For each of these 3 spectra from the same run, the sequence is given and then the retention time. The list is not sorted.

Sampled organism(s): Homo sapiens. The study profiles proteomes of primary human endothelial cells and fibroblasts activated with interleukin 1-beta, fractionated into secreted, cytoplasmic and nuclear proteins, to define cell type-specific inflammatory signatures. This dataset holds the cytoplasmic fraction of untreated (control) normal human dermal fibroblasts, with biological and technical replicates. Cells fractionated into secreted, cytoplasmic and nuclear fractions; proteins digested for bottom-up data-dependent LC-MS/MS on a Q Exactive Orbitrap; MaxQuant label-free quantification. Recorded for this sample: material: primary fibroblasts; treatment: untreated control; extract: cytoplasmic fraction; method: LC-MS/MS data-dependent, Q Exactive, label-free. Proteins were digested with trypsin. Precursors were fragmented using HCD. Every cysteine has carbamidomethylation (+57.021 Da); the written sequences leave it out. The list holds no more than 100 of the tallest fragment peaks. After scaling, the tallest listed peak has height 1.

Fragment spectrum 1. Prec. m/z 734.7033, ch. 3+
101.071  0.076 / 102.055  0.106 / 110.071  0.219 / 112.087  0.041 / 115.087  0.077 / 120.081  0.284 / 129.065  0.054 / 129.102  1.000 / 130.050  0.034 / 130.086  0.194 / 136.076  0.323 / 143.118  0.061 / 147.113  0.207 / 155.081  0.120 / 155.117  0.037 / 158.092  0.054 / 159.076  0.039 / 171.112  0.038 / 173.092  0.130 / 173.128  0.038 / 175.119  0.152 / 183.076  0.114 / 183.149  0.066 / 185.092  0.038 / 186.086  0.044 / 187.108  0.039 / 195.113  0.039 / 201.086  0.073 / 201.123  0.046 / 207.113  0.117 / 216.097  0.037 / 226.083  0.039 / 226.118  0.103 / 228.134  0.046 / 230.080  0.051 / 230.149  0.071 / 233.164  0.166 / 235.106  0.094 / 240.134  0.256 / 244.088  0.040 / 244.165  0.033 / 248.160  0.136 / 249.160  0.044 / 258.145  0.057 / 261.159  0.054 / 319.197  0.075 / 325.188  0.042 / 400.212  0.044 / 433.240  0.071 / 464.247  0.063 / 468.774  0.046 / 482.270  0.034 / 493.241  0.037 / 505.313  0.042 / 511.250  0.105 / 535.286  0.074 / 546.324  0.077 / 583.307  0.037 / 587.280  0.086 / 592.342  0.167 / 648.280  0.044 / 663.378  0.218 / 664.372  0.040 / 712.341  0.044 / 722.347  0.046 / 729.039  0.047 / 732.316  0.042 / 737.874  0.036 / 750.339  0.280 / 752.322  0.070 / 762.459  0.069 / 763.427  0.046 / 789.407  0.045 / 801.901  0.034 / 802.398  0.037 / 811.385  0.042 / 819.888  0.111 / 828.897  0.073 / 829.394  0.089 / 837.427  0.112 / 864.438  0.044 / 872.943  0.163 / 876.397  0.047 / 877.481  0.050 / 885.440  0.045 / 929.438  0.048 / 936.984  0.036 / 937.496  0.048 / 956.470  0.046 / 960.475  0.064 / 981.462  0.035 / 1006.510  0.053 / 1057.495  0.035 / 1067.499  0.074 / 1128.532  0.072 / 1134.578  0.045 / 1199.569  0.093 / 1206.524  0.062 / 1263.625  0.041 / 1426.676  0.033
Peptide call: EAEKAAQTAERLDQDINATK 99%
Annotated peaks:
m/z 101.071: Q immonium
m/z 102.055: a_1
m/z 112.087: R-NH3 immonium
m/z 129.102: y_1-H2O
m/z 130.086: y_1-NH3
m/z 147.113: y_1
m/z 173.092: a_2
m/z 183.076: b_2-H2O
m/z 201.086: b_2
m/z 230.149: y_2-H2O
m/z 248.160: y_2
m/z 319.197: y_3
m/z 433.240: y_4
m/z 511.250: b_5-H2O
m/z 546.324: y_5
m/z 729.039: p-NH3 3+
m/z 737.874: y_13 2+
m/z 789.407: y_7
m/z 801.901: y_14 2+
m/z 802.398: y_14 2+ isotope
m/z 811.385: b_8-H2O
m/z 819.888: b_15-H2O 2+
m/z 828.897: b_15 2+
m/z 829.394: b_8
m/z 837.427: y_15 2+
m/z 864.438: y_16-NH3 2+
m/z 872.943: y_16 2+
m/z 885.440: b_16 2+
m/z 936.984: y_17 2+
Eluted at 49.7 min

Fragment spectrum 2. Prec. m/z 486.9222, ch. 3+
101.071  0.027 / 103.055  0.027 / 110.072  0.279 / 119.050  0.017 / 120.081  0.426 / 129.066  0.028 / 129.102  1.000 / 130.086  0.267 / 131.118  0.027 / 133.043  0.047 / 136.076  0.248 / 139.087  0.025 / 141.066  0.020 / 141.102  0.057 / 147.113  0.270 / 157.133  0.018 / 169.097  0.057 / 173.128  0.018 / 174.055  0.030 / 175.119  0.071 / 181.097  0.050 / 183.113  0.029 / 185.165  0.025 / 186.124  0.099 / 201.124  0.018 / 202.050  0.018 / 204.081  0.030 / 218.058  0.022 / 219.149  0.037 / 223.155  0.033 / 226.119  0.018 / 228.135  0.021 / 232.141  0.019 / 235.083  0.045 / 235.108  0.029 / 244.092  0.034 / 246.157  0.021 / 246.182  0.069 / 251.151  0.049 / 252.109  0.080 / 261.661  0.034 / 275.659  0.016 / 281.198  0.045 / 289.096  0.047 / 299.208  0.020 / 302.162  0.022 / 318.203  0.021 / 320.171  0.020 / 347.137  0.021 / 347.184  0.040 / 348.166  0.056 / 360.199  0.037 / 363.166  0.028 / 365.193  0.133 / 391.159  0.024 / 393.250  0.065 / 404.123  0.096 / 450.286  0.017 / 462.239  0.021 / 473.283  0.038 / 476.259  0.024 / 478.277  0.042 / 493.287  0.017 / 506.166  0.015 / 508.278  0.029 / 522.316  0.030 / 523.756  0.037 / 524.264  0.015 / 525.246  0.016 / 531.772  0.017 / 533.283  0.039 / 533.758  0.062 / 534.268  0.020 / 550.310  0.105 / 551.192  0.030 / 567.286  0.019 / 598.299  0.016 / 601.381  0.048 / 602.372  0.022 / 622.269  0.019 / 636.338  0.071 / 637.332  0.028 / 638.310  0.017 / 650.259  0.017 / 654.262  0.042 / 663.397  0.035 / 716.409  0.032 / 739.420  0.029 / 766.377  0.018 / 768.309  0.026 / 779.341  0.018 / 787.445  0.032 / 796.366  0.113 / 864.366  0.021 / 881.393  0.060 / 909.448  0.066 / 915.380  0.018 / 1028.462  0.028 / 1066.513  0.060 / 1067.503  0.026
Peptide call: GKLNHLCGADFVK 99%
Annotated peaks:
m/z 101.071: int GA-CO
m/z 110.072: H immonium
m/z 120.081: F immonium
m/z 129.066: int GA
m/z 129.102: y_1-H2O
m/z 130.086: y_1-NH3
m/z 133.043: C(cam) immonium
m/z 141.102: b_3-H2O 2+
m/z 147.113: y_1
m/z 169.097: b_2-NH3
m/z 186.124: b_2
m/z 218.058: int CG
m/z 223.155: int HL-CO
m/z 228.135: int LN
m/z 244.092: int GAD
m/z 246.182: y_2
m/z 251.151: int HL
m/z 252.109: int NH
m/z 275.659: b_5 2+
m/z 281.198: b_3-H2O
m/z 289.096: int CGA
m/z 299.208: b_3
m/z 365.193: int LNH
m/z 391.159: int GADF
m/z 393.250: y_3
m/z 404.123: int CGAD
m/z 478.277: int LNHL
m/z 493.287: int KLNH
m/z 508.278: y_4
m/z 522.316: a_5
m/z 523.756: y_9 2+
m/z 525.246: b_10-NH3 2+
m/z 533.283: b_5-NH3
m/z 533.758: b_10 2+
m/z 550.310: b_5
m/z 636.338: y_6
m/z 663.397: b_6
m/z 779.341: y_7-NH3
m/z 796.366: y_7
m/z 909.448: y_8
m/z 1066.513: b_10
Eluted at 22.7 min

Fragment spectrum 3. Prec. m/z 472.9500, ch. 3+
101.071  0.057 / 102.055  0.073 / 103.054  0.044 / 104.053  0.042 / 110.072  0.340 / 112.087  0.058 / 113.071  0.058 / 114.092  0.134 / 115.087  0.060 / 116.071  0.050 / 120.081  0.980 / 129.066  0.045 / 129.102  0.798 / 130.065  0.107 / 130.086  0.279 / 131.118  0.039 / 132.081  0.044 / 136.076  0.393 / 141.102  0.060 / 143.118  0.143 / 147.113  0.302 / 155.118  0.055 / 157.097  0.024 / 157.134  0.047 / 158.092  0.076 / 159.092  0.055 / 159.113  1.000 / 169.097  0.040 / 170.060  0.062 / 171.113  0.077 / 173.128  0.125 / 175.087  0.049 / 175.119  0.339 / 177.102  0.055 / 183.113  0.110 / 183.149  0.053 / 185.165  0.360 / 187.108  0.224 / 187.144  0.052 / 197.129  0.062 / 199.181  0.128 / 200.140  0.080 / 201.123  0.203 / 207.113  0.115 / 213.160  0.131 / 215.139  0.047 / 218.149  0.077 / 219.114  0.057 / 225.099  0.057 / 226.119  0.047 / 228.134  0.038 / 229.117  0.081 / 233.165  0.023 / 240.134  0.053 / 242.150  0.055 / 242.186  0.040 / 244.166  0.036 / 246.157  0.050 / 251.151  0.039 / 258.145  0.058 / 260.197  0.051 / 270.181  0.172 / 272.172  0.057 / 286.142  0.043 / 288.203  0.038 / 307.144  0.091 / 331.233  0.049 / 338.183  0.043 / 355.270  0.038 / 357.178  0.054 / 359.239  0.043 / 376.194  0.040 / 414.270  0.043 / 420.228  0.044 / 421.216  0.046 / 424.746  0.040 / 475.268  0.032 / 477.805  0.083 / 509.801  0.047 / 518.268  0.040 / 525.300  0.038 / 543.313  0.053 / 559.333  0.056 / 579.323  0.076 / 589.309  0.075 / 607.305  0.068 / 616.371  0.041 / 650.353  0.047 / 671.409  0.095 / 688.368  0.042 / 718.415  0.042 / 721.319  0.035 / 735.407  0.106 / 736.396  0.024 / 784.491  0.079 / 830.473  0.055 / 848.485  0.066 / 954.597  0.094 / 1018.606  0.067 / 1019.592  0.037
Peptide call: SVIVGLIKEM[Oxidation]IAK 90%
Annotated peaks:
m/z 102.055: E immonium
m/z 104.053: M immonium
m/z 129.102: y_1-H2O
m/z 130.086: y_1-NH3
m/z 147.113: y_1
m/z 159.113: a_2
m/z 169.097: b_2-H2O
m/z 187.108: b_2
m/z 200.140: y_2-H2O
m/z 201.123: y_2-NH3
m/z 218.149: y_2
m/z 270.181: int IVG
m/z 331.233: y_3
m/z 355.270: int LIK
m/z 414.270: y_4-CH4SO
m/z 424.746: y_7 2+
m/z 509.801: y_9 2+
m/z 543.313: y_5-CH4SO
m/z 559.333: y_10 2+
m/z 589.309: y_5-H2O
m/z 607.305: y_5
m/z 671.409: y_6-CH4SO
m/z 735.407: y_6
m/z 784.491: y_7-CH4SO
m/z 830.473: y_7-H2O
m/z 848.485: y_7
m/z 954.597: y_9-CH4SO
m/z 1018.606: y_9
Eluted at 105.4 min